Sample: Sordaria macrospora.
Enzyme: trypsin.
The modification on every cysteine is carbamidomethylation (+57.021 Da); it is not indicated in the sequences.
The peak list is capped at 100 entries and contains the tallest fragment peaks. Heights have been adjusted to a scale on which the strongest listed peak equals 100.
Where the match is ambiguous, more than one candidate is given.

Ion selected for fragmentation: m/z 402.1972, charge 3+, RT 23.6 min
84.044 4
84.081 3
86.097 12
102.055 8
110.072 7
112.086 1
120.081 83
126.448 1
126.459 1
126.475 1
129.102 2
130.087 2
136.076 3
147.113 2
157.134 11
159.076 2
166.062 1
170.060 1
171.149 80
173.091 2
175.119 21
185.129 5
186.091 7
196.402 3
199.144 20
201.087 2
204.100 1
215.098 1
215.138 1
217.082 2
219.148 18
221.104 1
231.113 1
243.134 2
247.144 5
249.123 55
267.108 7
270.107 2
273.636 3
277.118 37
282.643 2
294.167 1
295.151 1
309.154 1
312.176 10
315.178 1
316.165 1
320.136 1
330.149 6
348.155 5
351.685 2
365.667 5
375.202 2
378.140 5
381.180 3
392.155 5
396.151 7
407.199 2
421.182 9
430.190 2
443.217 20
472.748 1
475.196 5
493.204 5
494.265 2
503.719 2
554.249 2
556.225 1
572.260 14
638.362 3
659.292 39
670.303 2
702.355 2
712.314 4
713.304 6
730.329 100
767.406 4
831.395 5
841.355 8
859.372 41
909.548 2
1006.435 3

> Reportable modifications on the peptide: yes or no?
Modifications to report: none.

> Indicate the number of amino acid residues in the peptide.
Residue count: 10.

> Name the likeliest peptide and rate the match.
VVFEASEMHR
Reliability: 0.99

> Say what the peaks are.
- 730.33: y6
- 120.08: immonium F
- 171.15: a2
- 249.12: internal FE-28
- 859.37: y7
- 659.29: y5
- 277.12: internal FE
- 175.12: y1
- 443.22: y3
- 199.14: b2
- 219.15: internal VF-28
- 572.26: y4
- 312.18: y2
- 421.18: y7-18^2
- 102.06: immonium E
- 841.36: y7-18
- 110.07: immonium H
- 713.30: y6-17
- 330.15: y5^2
- 365.67: y6^2
- 348.16: internal FEA
- 247.14: internal VF
- 712.31: y6-18
- 84.04: immonium E-18
- 1006.44: y8
- 503.72: y8^2
- 430.19: y7^2
- 159.08: internal AS
- 554.25: y4-18
- 217.08: internal SE
- 201.09: internal EA
- 173.09: internal EA-28
- 294.17: y2-18
- 295.15: y2-17
- 112.09: immonium R-17

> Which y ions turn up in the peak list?
y1, y2, y3, y4, y5, y6, y7 and y8.

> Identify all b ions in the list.
b2.

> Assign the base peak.
The annotation at m/z 730.329 is y6, which stands for the last 6 residues (ASEMHR), charge 1+.

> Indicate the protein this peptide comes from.
Uncharacterized protein (SMACR_03183, A0A8S8ZYU0), residues 160 to 169.